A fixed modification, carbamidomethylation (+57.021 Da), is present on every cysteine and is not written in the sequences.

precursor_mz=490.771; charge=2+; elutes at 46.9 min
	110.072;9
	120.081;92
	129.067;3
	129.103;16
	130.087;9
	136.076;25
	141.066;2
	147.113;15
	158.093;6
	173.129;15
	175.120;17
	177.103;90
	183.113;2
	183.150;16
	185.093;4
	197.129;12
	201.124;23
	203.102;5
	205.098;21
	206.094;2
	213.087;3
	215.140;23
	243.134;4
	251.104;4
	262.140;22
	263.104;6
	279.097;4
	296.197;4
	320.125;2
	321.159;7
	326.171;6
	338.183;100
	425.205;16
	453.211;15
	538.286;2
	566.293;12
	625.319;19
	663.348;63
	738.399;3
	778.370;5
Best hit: ELISLYDK (prob. 0.99)
Molecular formula: C45H73N9O15 | Calculated mass: 979.5226 Da | Bond coverage: 6 of 7 | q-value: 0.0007
Ion assignments:
129.103: y1-H2O
130.087: y1-NH3
136.076: Y immonium
147.113: y1
215.140: a2
243.134: b2
262.140: y2
425.205: y3
538.286: y4
625.319: y5
738.399: y6
Probable co-eluting peptide: GFDPIDYR/2 at m/z 491.74, with y1 175.120, b2 205.098, b3 320.125, y2 338.183, y3 453.211, y4 566.293, y5 663.348, y6 778.370

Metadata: Sample details: material: cell pellet. The proteins had been digested by trypsin. Instrument | Q Exactive.